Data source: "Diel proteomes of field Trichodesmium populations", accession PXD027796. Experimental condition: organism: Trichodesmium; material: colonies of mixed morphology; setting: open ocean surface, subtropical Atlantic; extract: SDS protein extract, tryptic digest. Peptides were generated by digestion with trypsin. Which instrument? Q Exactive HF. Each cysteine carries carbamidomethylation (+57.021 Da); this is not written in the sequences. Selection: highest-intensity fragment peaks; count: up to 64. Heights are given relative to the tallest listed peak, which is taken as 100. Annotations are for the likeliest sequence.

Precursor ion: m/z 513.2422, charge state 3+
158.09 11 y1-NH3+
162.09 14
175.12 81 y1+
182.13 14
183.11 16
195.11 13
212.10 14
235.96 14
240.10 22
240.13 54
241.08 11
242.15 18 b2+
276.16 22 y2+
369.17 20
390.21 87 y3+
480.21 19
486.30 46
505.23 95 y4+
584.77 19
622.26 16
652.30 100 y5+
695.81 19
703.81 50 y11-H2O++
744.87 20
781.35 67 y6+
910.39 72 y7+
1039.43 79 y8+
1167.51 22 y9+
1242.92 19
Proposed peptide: IQEKEEEFDNTR
Conf.: 80%
Competing matches: LQEKEEEFDNTR (confidence 15%)
The sequence fits with Ile and with Leu.
Measured neutral mass: 1536.705 Da